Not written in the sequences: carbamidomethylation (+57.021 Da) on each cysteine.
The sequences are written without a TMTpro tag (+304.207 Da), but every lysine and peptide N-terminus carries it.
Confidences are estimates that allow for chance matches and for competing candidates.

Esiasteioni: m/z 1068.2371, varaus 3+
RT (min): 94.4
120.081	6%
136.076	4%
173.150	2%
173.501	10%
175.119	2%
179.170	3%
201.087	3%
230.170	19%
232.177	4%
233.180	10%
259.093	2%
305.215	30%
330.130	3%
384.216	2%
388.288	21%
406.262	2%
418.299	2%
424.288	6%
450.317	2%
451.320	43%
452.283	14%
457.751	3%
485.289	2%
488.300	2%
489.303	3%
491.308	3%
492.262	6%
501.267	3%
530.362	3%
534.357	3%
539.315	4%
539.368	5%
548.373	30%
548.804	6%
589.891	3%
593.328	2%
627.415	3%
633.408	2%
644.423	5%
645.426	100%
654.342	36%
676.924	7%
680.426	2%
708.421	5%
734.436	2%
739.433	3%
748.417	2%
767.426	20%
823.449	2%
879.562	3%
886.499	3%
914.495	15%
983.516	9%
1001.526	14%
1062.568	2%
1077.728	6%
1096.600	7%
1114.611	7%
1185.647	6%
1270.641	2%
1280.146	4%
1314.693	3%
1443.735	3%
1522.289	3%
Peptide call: FSDLFSLAEEYEDSSTKPPK 99%
Formula: C127[13C]21H227N25[15N]6O46
Precursor mass error: -0.3 ppm
Matched intensity: 76%
Bond coverage: 18 of 19
Precursor neutral mass: 3201.689 Da
Order taken from the database: Y11-E12
Assignments: 120.081 -> F immonium; 136.076 -> Y immonium; 201.087 -> AE internal; 259.093 -> EE internal; 305.215 -> tag ion; 330.130 -> AEE internal; 424.288 -> a1; 451.320 -> y1; 452.283 -> b1; 530.362 -> y2-18; 534.357 -> TK internal; 539.315 -> b2; 539.368 -> y4(2+); 548.373 -> y2; 589.891 -> y5(2+); 627.415 -> y3-18; 633.408 -> y6(2+); 645.426 -> y3; 654.342 -> b3; 676.924 -> y7(2+); 708.421 -> SSTK internal; 734.436 -> y8(2+); 739.433 -> a4; 767.426 -> b4; 886.499 -> a5; 914.495 -> b5; 983.516 -> b6-18; 1001.526 -> b6; 1062.568 -> prec-17(3+); 1077.728 -> y4; 1096.600 -> b7-18; 1114.611 -> b7; 1185.647 -> b8; 1270.641 -> b17-18(2+); 1314.693 -> b9; 1443.735 -> b10

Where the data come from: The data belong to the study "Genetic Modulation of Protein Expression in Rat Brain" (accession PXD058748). Species of origin: Rattus norvegicus. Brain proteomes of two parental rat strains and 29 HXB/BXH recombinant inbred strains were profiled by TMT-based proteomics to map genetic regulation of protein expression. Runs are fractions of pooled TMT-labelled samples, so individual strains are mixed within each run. Sample details: material: whole brain. The proteins underwent trypsin digestion. Spectra were recorded on Orbitrap Fusion using HCD fragmentation.